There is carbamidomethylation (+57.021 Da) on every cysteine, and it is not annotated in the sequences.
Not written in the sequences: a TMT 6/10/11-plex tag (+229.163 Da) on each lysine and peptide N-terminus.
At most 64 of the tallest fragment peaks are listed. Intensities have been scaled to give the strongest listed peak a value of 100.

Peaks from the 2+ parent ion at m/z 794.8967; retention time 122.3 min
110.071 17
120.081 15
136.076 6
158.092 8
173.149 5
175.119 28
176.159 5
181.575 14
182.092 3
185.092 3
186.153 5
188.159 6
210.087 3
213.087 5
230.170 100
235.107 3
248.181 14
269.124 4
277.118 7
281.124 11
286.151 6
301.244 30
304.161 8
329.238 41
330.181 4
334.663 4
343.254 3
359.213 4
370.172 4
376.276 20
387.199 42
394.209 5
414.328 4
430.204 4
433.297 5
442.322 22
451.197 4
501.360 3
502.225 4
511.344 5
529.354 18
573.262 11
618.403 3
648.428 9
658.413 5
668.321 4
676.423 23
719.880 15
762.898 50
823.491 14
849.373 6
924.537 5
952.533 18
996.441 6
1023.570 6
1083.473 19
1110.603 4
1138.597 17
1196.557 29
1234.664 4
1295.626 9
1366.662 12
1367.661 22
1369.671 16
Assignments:
175.119 → y1
304.161 → y2
451.197 → y3
329.238 → b1
442.322 → b2
529.354 → b3
676.423 → b4
823.491 → b5
952.533 → b6
1023.570 → b7
1138.597 → b8
158.092 → y1-17
286.151 → y2-18
387.199 → y3-64
502.225 → y4-64
573.262 → y5-64
849.373 → y7-64
996.441 → y8-64
1083.473 → y9-64
1196.557 → y10-64
511.344 → b3-18
658.413 → b4-18
301.244 → a1
414.328 → a2
501.360 → a3
648.428 → a4
924.537 → a6
1110.603 → a8
762.898 → precursor-64^2+
120.081 → imm F
230.170 → whole tag
Putative peptide: VLSFFEADM[+15.9949]ER (confidence 0.99)
Molecular formula: C68[13C]4H110N15[15N]O22S; Calculated mass: 1587.7806 Da; Intensity explained: 69%; Bonds covered: 10 of 10; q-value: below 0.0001; Source protein: KIF-binding protein (Kifbp, Q6ZPU9); Protein positions: 428-438

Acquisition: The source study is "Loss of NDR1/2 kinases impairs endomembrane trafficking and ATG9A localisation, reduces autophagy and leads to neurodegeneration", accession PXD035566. The sample was taken from Mus musculus. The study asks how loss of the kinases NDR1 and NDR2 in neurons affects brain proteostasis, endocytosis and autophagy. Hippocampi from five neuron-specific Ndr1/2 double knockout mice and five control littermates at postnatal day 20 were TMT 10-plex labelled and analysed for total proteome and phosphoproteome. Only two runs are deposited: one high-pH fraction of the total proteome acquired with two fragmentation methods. The sample: strain: C57BL/6J background; material: hippocampus; time: postnatal day 20; extract: total proteome (phospho-enrichment flow-through), high-pH reversed-phase fraction; tmt mix: 5 control and 5 Ndr1/2 double knockout hippocampi; fraction: high-pH fraction 4. Digestion: trypsin. Recorded with HCD fragmentation (instrument: Orbitrap Eclipse).